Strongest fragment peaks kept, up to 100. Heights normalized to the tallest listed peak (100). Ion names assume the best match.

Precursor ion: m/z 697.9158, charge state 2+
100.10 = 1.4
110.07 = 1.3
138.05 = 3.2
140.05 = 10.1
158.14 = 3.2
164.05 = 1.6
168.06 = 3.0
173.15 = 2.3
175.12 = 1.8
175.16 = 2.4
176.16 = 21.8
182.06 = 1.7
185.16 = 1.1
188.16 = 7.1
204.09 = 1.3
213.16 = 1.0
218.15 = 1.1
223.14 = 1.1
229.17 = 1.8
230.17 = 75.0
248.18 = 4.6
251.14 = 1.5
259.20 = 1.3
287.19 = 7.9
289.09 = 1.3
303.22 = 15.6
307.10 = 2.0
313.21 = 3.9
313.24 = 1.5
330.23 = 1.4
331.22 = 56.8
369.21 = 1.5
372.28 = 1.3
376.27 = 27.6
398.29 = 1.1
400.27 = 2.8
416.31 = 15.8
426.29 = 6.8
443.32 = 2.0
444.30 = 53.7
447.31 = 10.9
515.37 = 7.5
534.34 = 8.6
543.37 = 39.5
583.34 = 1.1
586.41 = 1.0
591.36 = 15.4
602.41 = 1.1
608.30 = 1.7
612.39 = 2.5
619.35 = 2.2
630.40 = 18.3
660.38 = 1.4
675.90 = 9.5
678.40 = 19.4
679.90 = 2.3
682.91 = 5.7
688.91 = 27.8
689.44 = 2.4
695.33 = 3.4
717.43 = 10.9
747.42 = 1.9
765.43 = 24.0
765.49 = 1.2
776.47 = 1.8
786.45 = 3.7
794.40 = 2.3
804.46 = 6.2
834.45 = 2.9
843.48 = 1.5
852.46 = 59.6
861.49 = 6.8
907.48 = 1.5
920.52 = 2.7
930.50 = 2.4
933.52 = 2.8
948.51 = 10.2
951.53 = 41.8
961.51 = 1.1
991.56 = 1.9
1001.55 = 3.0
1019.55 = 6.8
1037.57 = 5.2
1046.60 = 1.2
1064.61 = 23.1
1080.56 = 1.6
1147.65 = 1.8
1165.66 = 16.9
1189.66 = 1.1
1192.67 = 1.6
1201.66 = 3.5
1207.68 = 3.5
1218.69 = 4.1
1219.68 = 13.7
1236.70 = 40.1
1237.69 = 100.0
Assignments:
230.17 → cleaved tag
852.46 → y(7)
331.22 → b(1)
444.30 → b(2)
951.53 → y(8)
543.37 → b(3)
688.91 → precursor-H2O^2
376.27 → y(1)
765.43 → y(6)
1064.61 → y(9)
678.40 → y(5)
630.40 → b(4)
416.31 → a(2)
303.22 → a(1)
591.36 → y(4)
447.31 → y(2)
717.43 → b(5)
948.51 → b(8)
534.34 → y(3)
515.37 → a(3)
861.49 → b(7)
1019.55 → b(9)
426.29 → b(2)-H2O
804.46 → b(6)
786.45 → b(6)-H2O
1001.55 → b(9)-H2O
834.45 → y(7)-H2O
933.52 → y(8)-H2O
920.52 → a(8)
612.39 → b(4)-H2O
689.44 → a(5)
930.50 → b(8)-H2O
747.42 → y(6)-H2O
991.56 → a(9)
776.47 → a(6)
843.48 → b(7)-H2O
660.38 → y(5)-H2O
1046.60 → y(9)-H2O
185.16 → int(IV-CO)
602.41 → a(4)
213.16 → int(IV)
Peptide call: (tmt)-TIVSSSGSAK(tmt)
Confidence: secure, 99%
Modifications: a TMT 6/10/11-plex tag on the N-terminus and a TMT 6/10/11-plex tag on K10; Elemental formula: C54[13C]8H109N13[15N]2O20; Monoisotopic mass: 1393.8182 Da; Precursor error: -0.9 ppm; Explained intensity: 66%; Cleavages seen: 9 of 9; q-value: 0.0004; Protein match: Nuclear pore complex protein Nup205 (NEMVEDRAFT_v1g137206, A7SXW2); Residues the ladder does not order: none

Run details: Sample origin: Nematostella vectensis. Mesoglea decellularized with N-lauryl-sarcosinate and water washes; proteins solubilized in 1 M DTT at 90 °C, TCA precipitated, SP3 trypsin digestion, TMT10plex labelling pooled as TMT9plex, offline high pH RP fractionation, LC-MS/MS on Q Exactive. Recorded for this sample: material: decellularized mesoglea (extracellular matrix). Digestion protease: trypsin. MS instrument: Q Exactive.